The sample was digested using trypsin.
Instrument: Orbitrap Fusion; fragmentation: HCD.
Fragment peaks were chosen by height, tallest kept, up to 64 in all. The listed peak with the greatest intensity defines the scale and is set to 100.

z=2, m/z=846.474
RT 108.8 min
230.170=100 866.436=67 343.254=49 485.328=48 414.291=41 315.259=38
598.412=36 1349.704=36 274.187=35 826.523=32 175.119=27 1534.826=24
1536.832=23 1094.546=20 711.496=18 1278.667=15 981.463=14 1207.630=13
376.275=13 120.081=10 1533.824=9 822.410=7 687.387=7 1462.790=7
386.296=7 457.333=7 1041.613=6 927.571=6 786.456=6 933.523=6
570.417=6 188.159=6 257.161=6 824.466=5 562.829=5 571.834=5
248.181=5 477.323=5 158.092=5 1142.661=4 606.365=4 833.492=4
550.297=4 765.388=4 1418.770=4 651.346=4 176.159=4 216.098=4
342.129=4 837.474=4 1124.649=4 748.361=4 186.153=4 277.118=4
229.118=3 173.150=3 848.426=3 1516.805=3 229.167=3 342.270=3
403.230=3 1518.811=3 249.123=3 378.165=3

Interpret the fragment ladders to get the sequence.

Since the precursor at m/z 846.474 has charge 2+, its neutral mass is 1690.933 Da.

y series, read from the C-terminus, starting from water plus a proton (19.018):
y1 175.119: +156.101 = R
y2 274.187: +99.068 = V
y3 403.230: +129.043 = E
y4 550.297: +147.067 = F
y5 651.346: +101.049 = T
y6 765.388: +114.042 = N
y7 866.436: +101.048 = T
y8 981.463: +115.027 = D
y9 1094.546: +113.083 = L/I
y10 1207.630: +113.084 = L/I
y11 1278.667: +71.037 = A
y12 1349.704: +71.037 = A
Interval from the last y ion to the full peptide (MH+): 342.24 = L/I with the terminal +229.16

b-ion ladder, read starting at the N-terminus, from a single proton (1.007):
b1 343.254: +342.247 = L/I with the terminal +229.16
b2 414.291: +71.037 = A
b3 485.328: +71.037 = A
b4 598.412: +113.084 = L/I
b5 711.496: +113.084 = L/I
b6 826.523: +115.027 = D
b7 927.571: +101.048 = T
b8 1041.613: +114.042 = N
b9 1142.661: +101.048 = T
b11 1418.770: +276.109 = a gap consistent with E + F
How far from the last b ion to MH+ minus water? 255.16 = a gap consistent with R + V

The sequence assigned to this spectrum is (tmt)-IAAILDTNTFEVR, and its computed mass is 1690.946 Da. Caveat: nothing in these steps tells L from I.

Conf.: 90%
Fragment annotation:
m/z 230.170: tag ion
m/z 866.436: y7
m/z 343.254: b1
m/z 485.328: b3
m/z 414.291: b2
m/z 315.259: a1
m/z 598.412: b4
m/z 1349.704: y12
m/z 274.187: y2
m/z 826.523: b6
m/z 175.119: y1
m/z 1094.546: y9
m/z 711.496: b5
m/z 1278.667: y11
m/z 981.463: y8
m/z 1207.630: y10
m/z 120.081: Imm-F
m/z 386.296: a2
m/z 457.333: a3
m/z 1041.613: b8
m/z 927.571: b7
m/z 570.417: a4
m/z 257.161: y2-NH3
m/z 158.092: y1-NH3
m/z 1142.661: b9
m/z 550.297: y4
m/z 765.388: y6
m/z 1418.770: b11
m/z 651.346: y5
m/z 216.098: internal TN
m/z 837.474: parent-H2O 2+
m/z 1124.649: b9-H2O
m/z 748.361: y6-NH3
m/z 277.118: internal FE
m/z 229.118: internal LD
m/z 848.426: y7-H2O
m/z 403.230: y3
m/z 249.123: internal TF
m/z 378.165: internal TFE